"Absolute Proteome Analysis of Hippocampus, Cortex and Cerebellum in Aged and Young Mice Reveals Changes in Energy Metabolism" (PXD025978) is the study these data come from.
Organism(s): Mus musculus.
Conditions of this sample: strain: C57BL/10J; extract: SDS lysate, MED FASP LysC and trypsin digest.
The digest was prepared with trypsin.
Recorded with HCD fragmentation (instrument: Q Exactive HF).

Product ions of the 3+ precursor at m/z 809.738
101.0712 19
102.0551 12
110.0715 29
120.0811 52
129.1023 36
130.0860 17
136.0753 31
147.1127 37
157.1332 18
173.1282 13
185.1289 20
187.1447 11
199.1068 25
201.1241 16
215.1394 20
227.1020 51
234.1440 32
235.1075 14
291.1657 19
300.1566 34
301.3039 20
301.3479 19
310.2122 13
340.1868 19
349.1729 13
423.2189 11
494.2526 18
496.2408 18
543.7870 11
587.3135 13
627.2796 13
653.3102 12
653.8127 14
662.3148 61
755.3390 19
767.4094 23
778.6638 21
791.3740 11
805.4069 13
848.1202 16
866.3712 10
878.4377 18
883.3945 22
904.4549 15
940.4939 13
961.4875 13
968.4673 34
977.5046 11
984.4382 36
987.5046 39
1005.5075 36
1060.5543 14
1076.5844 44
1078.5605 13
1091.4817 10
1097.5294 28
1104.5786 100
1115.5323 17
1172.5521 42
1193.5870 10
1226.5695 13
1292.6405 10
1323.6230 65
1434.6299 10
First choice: GSQQYRALTVPELTQQMFDSK [99%]
Modifications: none | Molecular formula: C105H167N29O35S | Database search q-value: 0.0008 | Measured neutral mass: 2426.192 Da | Stretches of unproven order: G1-A7
What each peak is: Q immonium = 101.0712, E immonium = 102.0551, F immonium = 120.0811, y1-H2O = 129.1023, y1-NH3 = 130.0860, Y immonium = 136.0753, y1 = 147.1127, internal AL-CO = 157.1332, internal TV-CO = 173.1282, internal AL = 185.1289, internal LT-CO = 187.1447, internal PE-CO = 199.1068, internal TV = 201.1241, internal LT = 215.1394, internal PE = 227.1020, y2 = 234.1440, internal PEL = 340.1868, y3 = 349.1729, b9-H2O++ = 494.2526, y4 = 496.2408, b10-H2O++ = 543.7870, y5 = 627.2796, y11-H2O++ = 653.3102, y11-H2O++ iso1 = 653.8127, y11++ = 662.3148, y6 = 755.3390, b7 = 791.3740, y7-NH3 = 866.3712, y7 = 883.3945, b8 = 904.4549, y8 = 984.4382, b9-H2O = 987.5046, b9 = 1005.5075, a10 = 1076.5844, y9 = 1097.5294, b10 = 1104.5786, y10 = 1226.5695, y11 = 1323.6230